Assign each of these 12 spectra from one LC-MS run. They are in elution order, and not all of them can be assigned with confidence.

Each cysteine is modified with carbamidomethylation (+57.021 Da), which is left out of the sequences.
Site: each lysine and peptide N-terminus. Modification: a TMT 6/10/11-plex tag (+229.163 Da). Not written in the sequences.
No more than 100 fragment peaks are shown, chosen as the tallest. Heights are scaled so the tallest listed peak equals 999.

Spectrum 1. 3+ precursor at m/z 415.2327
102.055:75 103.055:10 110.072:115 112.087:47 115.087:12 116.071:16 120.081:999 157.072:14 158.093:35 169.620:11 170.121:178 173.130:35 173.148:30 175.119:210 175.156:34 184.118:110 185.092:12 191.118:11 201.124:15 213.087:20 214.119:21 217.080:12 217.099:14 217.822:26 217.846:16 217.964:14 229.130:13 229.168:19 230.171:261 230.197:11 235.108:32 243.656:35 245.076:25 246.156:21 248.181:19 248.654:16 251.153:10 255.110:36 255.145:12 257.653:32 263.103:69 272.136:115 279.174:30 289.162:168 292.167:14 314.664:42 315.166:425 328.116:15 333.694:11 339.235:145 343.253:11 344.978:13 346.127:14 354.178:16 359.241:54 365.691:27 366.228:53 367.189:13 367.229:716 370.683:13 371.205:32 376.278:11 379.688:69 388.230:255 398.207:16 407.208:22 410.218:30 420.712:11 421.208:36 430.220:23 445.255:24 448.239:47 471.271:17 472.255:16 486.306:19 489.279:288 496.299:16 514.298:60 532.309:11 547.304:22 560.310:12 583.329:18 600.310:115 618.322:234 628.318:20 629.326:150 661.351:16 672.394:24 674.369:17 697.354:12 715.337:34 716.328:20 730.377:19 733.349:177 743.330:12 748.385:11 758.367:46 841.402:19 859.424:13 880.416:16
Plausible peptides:
- W(+31.99)VNSHLAR	40%
Matched peaks:
- 175.119: y1
- 246.156: y2
- 359.241: y3
- 496.299: y4
- 248.654: y4++
- 583.329: y5
- 292.167: y5++
- 448.239: b1
- 547.304: b2
- 661.351: b3
- 748.385: b4
- 158.093: y1-NH3
- 229.130: y2-NH3
- 730.377: b4-H2O
- 110.072: imm(H)
- 112.087: imm(R-NH3)
- 230.171: tag ion

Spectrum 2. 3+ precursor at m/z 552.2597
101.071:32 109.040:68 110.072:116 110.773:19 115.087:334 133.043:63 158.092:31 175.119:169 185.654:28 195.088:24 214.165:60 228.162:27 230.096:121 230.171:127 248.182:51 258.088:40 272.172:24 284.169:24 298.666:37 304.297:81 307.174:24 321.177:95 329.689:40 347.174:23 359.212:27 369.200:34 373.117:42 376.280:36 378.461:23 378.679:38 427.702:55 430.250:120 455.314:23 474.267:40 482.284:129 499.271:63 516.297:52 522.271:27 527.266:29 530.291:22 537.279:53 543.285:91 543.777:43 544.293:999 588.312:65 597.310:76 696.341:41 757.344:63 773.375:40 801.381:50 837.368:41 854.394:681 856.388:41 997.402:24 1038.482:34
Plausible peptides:
- EANPCPCDIGHR	99%
PTMs: only the fixed ones | Chemical formula: C64[13C]4H108N21[15N]O22S2 | Monoisotopic mass: 1653.7554 Da | Bonds covered: 9 of 11
Matched peaks:
- 175.119: y1
- 369.200: y3
- 482.284: y4
- 597.310: y5
- 757.344: y6
- 854.394: y7
- 427.702: y7++
- 359.212: b1
- 430.250: b2
- 544.293: b3
- 801.381: b5
- 158.092: y1-NH3
- 837.368: y7-NH3
- 997.402: y8-NH3
- 527.266: b3-NH3
- 516.297: a3
- 195.088: internal-GH
- 373.117: internal-PCD
- 110.072: imm(H)
- 133.043: imm(C(cam))
- 230.171: tag ion

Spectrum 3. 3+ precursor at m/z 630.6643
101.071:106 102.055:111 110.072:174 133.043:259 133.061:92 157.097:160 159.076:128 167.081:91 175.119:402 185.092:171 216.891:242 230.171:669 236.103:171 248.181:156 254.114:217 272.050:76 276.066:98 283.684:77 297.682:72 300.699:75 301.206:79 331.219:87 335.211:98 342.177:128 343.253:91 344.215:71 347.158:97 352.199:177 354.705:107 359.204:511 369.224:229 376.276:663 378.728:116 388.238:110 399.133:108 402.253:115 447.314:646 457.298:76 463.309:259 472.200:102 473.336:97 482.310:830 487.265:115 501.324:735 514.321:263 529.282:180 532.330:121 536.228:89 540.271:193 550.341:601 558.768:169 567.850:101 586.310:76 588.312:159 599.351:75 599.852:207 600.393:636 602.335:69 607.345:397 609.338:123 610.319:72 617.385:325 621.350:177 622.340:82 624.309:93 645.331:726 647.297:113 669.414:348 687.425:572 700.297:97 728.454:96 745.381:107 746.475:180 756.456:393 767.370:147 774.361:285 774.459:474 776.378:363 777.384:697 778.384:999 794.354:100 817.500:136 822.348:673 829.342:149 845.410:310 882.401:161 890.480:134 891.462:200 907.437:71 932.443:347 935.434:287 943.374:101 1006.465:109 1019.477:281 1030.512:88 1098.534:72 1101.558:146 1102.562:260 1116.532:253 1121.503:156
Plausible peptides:
- ASLVSSPSSAEGTQPSR	99%
PTMs: only the fixed ones | Chemical formula: C75[13C]4H133N22[15N]O30 | Monoisotopic mass: 1888.9693 Da | Bonds covered: 14 of 16
Matched peaks:
- 175.119: y1
- 359.204: y3
- 487.265: y4
- 588.312: y5
- 645.331: y6
- 845.410: y8
- 932.443: y9
- 1019.477: y10
- 1116.532: y11
- 558.768: y11++
- 301.206: b1
- 388.238: b2
- 501.324: b3
- 600.393: b4
- 687.425: b5
- 774.459: b6
- 342.177: y3-NH3
- 669.414: b5-H2O
- 101.071: imm(Q)
- 102.055: imm(E)
- 230.171: tag ion

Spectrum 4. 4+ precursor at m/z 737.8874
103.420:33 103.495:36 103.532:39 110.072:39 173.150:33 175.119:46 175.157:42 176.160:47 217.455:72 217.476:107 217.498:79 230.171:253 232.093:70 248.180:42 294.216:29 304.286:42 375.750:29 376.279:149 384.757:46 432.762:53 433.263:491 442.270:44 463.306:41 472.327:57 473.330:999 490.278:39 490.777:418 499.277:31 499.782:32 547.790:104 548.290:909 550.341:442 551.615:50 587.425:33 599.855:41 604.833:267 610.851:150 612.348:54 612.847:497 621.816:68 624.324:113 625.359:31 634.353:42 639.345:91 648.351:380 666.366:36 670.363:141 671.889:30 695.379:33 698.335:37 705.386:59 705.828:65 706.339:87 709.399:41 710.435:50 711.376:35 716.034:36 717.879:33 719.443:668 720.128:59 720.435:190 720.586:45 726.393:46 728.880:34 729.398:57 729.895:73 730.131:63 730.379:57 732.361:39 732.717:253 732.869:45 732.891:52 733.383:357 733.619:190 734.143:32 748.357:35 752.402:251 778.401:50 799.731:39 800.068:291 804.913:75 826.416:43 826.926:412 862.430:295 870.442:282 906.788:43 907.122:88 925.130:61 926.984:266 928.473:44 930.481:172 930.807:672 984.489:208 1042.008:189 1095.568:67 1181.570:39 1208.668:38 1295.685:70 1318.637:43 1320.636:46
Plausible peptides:
- KYDDDISPSEDKDSDSSK at M+1	99%
PTMs: only the fixed ones | Chemical formula: C114[13C]16H207N25[15N]4O47 | Monoisotopic mass: 2946.5117 Da | Bonds covered: 14 of 17
Matched peaks:
- 376.279: y1
- 463.306: y2
- 550.341: y3
- 752.402: y5
- 612.847: y7++
- 670.363: y8++
- 778.401: y10++
- 826.926: y11++
- 551.615: y11+++
- 870.442: y12++
- 926.984: y13++
- 984.489: y14++
- 1042.008: y15++
- 587.425: b1
- 294.216: b1++
- 375.750: b2++
- 433.263: b3++
- 490.777: b4++
- 1095.568: b5
- 548.290: b5++
- 1208.668: b6
- 604.833: b6++
- 1295.685: b7
- 648.351: b7++
- 804.913: b10++
- 862.430: b11++
- 732.717: b13+++
- 800.068: b15+++
- 639.345: b7-H2O++
- 733.383: precursor-NH3++++
- 230.171: tag ion

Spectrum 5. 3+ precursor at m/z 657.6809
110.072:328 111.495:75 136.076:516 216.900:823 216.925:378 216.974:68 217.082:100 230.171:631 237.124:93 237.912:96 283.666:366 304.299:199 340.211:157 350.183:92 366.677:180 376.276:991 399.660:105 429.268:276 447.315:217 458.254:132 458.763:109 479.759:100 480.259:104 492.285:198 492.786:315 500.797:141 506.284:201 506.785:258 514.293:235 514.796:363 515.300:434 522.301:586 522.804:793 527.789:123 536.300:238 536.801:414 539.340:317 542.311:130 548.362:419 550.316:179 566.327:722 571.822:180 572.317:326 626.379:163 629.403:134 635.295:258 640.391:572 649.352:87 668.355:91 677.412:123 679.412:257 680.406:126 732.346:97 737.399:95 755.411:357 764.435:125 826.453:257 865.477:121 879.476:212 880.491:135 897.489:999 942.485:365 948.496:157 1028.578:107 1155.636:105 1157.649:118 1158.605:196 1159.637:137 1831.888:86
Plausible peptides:
- M(+15.99)EEPPIYTSETAK at M+1	99%
PTMs: oxidation on M1 | Chemical formula: C81[13C]8H142N16[15N]2O29S | Monoisotopic mass: 1969.0120 Da | Bonds covered: 9 of 12
Matched peaks:
- 376.276: y1
- 447.315: y2
- 548.362: y3
- 677.412: y4
- 764.435: y5
- 865.477: y6
- 635.295: b3
- 732.346: b4
- 942.485: b6
- 136.076: imm(Y)
- 230.171: tag ion

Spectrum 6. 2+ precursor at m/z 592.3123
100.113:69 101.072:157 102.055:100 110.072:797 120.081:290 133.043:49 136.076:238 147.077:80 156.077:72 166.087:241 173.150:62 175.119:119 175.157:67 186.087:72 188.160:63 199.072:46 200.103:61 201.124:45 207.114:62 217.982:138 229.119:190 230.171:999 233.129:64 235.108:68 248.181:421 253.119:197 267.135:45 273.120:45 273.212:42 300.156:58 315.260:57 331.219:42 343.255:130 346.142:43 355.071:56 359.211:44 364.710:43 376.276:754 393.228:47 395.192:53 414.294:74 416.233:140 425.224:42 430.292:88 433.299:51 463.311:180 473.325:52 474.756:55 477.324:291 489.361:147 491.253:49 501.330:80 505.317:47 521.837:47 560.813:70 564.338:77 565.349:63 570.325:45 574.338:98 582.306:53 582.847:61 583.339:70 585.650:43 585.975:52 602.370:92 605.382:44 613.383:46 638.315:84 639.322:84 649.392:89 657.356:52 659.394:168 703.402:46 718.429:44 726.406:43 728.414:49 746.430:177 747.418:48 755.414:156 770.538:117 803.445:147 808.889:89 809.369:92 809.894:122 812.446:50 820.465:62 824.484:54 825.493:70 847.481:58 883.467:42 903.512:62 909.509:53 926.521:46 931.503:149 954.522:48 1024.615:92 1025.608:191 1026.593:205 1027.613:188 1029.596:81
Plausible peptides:
- LASTGSGQSF	99%
PTMs: only the fixed ones | Chemical formula: C48[13C]4H83N12[15N]O18 | Monoisotopic mass: 1182.6084 Da | Bonds covered: 9 of 9
Matched peaks:
- 166.087: y1
- 253.119: y2
- 343.255: b1
- 414.294: b2
- 501.330: b3
- 602.370: b4
- 659.394: b5
- 746.430: b6
- 803.445: b7
- 931.503: b8
- 235.108: y2-H2O
- 728.414: b6-H2O
- 315.260: a1
- 473.325: a3
- 718.429: a6
- 903.512: a8
- 101.072: imm(Q)
- 120.081: imm(F)
- 230.171: tag ion

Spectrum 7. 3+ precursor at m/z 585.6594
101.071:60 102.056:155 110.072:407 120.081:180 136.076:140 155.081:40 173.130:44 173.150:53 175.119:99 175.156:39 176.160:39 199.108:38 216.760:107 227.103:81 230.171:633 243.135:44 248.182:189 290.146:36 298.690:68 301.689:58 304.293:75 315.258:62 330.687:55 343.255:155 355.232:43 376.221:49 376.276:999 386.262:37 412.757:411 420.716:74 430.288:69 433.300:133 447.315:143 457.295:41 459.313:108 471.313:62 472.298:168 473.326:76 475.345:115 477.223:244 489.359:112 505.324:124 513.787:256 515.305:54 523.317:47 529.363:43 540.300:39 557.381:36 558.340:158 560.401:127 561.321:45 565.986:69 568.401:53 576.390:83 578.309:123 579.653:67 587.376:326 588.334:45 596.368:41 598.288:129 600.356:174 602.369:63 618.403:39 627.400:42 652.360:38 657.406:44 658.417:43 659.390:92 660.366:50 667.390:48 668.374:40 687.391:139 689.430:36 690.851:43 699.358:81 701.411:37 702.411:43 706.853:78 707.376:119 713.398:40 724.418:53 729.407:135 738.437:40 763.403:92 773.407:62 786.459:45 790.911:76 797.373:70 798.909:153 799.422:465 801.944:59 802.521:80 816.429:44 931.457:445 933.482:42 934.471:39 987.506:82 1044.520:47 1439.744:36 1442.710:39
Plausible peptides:
- LQEESDLELAK plus a sodium ion in place of a proton (+21.982 Da), site not determined	90%
Matched peaks:
- 376.276: y1
- 447.315: y2
- 560.401: y3
- 689.430: y4
- 802.521: y5
- 513.787: y7++
- 578.309: y8++
- 706.853: y10++
- 343.255: b1
- 471.313: b2
- 600.356: b3
- 729.407: b4
- 816.429: b5
- 430.288: y2-NH3
- 315.258: a1
- 579.653: precursor-H2O+++
- 101.071: imm(Q)
- 102.056: imm(E)
- 230.171: tag ion

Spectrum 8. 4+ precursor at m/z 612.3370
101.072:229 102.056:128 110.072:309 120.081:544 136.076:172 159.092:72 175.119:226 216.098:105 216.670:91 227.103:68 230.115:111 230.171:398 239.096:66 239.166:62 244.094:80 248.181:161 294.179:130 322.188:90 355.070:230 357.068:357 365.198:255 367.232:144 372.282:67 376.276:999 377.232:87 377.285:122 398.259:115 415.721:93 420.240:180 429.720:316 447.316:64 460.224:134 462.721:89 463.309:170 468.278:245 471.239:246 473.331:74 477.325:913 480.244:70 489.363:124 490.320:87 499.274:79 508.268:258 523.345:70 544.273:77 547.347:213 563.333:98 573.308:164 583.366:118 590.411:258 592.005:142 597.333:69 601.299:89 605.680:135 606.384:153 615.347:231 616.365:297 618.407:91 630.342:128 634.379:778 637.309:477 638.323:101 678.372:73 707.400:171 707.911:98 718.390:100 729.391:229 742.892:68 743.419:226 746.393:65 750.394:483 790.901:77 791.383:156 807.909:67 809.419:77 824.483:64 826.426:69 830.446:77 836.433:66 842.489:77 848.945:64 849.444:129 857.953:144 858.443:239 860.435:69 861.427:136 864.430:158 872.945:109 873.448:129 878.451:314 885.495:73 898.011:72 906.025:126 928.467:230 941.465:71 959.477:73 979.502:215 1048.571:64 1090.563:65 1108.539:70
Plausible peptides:
- FIGSPPGYIGHEEGGQLTK at M+1	99%
PTMs: only the fixed ones | Chemical formula: C106[13C]8H175N25[15N]2O32 | Monoisotopic mass: 2444.3106 Da | Bonds covered: 13 of 18
Matched peaks:
- 376.276: y1
- 477.325: y2
- 239.166: y2++
- 590.411: y3
- 809.419: y13++
- 857.953: y14++
- 490.320: b2
- 547.347: b3
- 634.379: b4
- 885.495: b7
- 1048.571: b8
- 678.372: b11++
- 742.892: b12++
- 864.430: b15++
- 928.467: b16++
- 848.945: y14-H2O++
- 849.444: y14-NH3++
- 616.365: b4-H2O
- 606.384: a4
- 244.094: internal-EGG
- 471.239: internal-YIGH
- 101.072: imm(Q)
- 102.056: imm(E)
- 110.072: imm(H)
- 120.081: imm(F)
- 136.076: imm(Y)
- 230.171: tag ion

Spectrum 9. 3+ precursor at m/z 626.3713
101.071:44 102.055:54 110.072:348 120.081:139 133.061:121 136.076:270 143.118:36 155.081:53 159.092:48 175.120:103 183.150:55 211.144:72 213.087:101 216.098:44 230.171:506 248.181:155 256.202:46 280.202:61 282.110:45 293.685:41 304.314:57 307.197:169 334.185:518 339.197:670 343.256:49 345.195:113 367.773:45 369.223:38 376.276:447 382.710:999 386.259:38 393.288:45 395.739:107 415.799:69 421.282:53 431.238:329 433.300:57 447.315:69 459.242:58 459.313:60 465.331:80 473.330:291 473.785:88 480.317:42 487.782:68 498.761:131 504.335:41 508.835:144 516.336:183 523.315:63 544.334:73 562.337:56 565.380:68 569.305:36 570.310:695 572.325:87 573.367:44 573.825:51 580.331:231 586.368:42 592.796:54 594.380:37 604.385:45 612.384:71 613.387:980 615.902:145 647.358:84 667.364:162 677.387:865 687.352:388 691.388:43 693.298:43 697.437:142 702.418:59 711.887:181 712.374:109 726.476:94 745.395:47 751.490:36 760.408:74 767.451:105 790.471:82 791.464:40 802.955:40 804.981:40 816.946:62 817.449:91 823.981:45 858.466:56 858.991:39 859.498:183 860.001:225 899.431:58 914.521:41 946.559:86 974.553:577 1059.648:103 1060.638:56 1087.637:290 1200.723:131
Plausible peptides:
- GP(+15.99)P(+15.99)GPPPLILPGM(+15.99)K	70%
Matched peaks:
- 376.276: y1
- 523.315: y2
- 580.331: y3
- 677.387: y4
- 339.197: y4++
- 790.471: y5
- 395.739: y5++
- 570.310: b4
- 667.364: b5
- 974.553: b8
- 1087.637: b9
- 1200.723: b10
- 459.313: y2-CH4SO
- 516.336: y3-CH4SO
- 613.387: y4-CH4SO
- 307.197: y4-CH4SO++
- 726.476: y5-CH4SO
- 946.559: a8
- 1059.648: a9
- 421.282: internal-PPLI
- 230.171: tag ion

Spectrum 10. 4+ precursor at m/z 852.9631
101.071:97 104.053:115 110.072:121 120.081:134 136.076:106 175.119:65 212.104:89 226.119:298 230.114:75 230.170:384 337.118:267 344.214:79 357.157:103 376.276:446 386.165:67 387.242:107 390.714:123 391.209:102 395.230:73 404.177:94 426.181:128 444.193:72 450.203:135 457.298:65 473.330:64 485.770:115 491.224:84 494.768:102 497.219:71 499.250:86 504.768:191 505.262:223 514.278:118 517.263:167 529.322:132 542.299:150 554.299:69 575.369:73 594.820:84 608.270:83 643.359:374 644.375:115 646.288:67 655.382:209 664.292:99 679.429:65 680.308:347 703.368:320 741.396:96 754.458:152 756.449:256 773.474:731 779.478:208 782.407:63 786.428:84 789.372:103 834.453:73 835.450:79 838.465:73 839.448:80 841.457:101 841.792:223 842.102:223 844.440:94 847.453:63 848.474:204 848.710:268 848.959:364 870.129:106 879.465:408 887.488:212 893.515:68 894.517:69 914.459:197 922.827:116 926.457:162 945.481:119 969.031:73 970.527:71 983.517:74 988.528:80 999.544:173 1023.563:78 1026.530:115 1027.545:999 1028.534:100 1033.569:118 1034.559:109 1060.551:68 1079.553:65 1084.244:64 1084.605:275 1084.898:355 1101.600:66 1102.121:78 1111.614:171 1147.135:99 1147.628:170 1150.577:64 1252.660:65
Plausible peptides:
- NIADLMTQAGVEELDAENKIPTAQK with a sodium ion in place of a proton (+21.982 Da); the site is not settled	90%
Matched peaks:
- 376.276: y1
- 575.369: y3
- 773.474: y5
- 387.242: y5++
- 679.429: y8++
- 779.478: y10++
- 969.031: y13++
- 1033.569: y14++
- 1111.614: y16++
- 741.396: y16+++
- 1147.135: y17++
- 841.457: y19+++
- 922.827: y21+++
- 344.214: b1
- 457.298: b2
- 643.359: b4
- 756.449: b5
- 887.488: b6
- 988.528: b7
- 839.448: y11-NH3++
- 1252.660: y19-H2O++
- 970.527: b7-H2O
- 848.474: precursor-H2O++++
- 848.710: precursor-NH3++++
- 101.071: imm(Q)
- 104.053: imm(M)
- 230.170: tag ion
- 841.792: y19+++ isotope
- 848.959: precursor-NH3++++ isotope
- 1147.628: y17++ isotope

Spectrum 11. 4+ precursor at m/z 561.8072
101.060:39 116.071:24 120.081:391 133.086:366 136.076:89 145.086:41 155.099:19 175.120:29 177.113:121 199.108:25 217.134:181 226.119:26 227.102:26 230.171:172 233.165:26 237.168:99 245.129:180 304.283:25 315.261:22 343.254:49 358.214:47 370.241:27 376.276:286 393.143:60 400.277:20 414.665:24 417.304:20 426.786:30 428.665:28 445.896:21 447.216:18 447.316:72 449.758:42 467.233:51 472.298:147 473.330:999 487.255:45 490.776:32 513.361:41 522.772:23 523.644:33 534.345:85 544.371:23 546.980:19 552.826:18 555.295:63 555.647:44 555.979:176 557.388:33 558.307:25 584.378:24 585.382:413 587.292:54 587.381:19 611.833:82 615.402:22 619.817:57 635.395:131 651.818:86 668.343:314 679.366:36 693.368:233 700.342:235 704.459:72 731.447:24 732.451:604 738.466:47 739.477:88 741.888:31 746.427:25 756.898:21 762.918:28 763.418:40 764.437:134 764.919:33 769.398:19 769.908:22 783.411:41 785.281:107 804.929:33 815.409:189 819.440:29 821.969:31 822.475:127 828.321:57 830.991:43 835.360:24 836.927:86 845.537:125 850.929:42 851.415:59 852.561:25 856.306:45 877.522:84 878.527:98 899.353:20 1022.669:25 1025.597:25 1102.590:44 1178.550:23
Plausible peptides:
- LELFLPEEYPM(+15.99)AAPK + a sodium ion in place of a proton (+21.982 Da) (site open)	90%
Matched peaks:
- 376.276: y1
- 473.330: y2
- 237.168: y2++
- 544.371: y3
- 615.402: y4
- 587.292: y8++
- 651.818: y9++
- 700.342: y10++
- 343.254: b1
- 472.298: b2
- 585.382: b3
- 732.451: b4
- 845.537: b5
- 555.295: y8-CH4SO++
- 619.817: y9-CH4SO++
- 668.343: y10-CH4SO++
- 315.261: a1
- 557.388: a3
- 704.459: a4
- 199.108: internal-PE-CO
- 227.102: internal-PE
- 358.214: internal-FLP
- 487.255: internal-FLPE
- 785.281: internal-PEE(+21.98)YPM(+15.99)
- 120.081: imm(F)
- 136.076: imm(Y)
- 230.171: tag ion

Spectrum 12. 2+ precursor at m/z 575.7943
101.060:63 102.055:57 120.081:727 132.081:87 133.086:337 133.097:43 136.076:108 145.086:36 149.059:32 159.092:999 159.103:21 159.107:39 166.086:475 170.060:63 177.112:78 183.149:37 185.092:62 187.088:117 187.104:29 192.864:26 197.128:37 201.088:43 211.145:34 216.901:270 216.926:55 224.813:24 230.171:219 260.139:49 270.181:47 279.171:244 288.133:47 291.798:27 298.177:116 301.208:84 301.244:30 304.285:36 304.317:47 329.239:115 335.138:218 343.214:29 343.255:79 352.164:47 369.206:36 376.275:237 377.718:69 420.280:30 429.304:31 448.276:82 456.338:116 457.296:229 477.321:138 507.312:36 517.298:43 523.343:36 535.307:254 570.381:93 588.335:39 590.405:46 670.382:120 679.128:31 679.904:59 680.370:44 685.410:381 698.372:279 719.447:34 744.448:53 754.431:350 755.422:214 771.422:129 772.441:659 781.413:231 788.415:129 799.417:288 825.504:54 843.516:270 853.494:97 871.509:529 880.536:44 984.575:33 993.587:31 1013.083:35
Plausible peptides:
- AFSYTWF	98%
PTMs: only the fixed ones | Chemical formula: C56[13C]4H76N9[15N]O13 | Monoisotopic mass: 1149.5698 Da | Bonds covered: 6 of 6
Matched peaks:
- 166.086: y1
- 352.164: y2
- 301.208: b1
- 448.276: b2
- 535.307: b3
- 698.372: b4
- 799.417: b5
- 517.298: b3-H2O
- 680.370: b4-H2O
- 781.413: b5-H2O
- 420.280: a2
- 507.312: a3
- 771.422: a5
- 120.081: imm(F)
- 136.076: imm(Y)
- 159.092: imm(W)
- 230.171: tag ion

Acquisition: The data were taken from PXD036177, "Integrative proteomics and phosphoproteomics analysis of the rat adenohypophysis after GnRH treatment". Species sampled: Rattus norvegicus. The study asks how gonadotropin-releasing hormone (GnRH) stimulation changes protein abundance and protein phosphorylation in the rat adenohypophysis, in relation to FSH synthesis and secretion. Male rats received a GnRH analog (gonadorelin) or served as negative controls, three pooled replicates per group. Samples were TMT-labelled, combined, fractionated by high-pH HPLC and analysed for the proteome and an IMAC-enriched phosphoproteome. Sample conditions: material: adenohypophysis; multiplexed conditions: negative control and GnRH (gonadorelin) treated. The proteins were cleaved with trypsin. Data were collected with HCD fragmentation on Q Exactive HF.